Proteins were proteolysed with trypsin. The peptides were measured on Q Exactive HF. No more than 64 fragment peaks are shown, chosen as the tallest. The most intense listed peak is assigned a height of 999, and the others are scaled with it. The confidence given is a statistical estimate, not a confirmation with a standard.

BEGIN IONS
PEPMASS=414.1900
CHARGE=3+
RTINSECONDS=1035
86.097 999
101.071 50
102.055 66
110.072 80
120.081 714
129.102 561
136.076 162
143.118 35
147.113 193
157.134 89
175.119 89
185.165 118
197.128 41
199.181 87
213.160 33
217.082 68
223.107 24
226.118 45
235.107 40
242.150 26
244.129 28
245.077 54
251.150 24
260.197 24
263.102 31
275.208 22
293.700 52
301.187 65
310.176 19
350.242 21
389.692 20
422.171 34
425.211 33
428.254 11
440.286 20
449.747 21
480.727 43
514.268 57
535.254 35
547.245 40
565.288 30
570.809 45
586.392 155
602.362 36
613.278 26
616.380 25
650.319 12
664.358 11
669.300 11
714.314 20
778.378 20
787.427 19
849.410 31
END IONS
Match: FDEADKLC(+57.02)DK (confident)
Chemical formula: C52H81N13O20S
Monoisotopic mass: 1239.5442 Da
Mass error: +3.2 ppm
Intensity explained: 65%
Bond coverage: 7 of 9
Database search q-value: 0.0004
Neutral mass: 1239.548 Da
Stretches of unproven order: D5-K6, C8-D9
Assignments:
86.097 → imm L/I
120.081 → imm F
129.102 → y1-H2O
147.113 → y1
217.082 → DE-CO internal
102.055 → imm E
245.077 → DE internal
480.727 → y8-H2O^2
235.107 → a2
547.245 → y9^2
535.254 → y4
422.171 → y3
425.211 → y7^2
263.102 → b2
849.410 → y7
244.129 → y2-H2O
389.692 → y6^2
778.378 → y6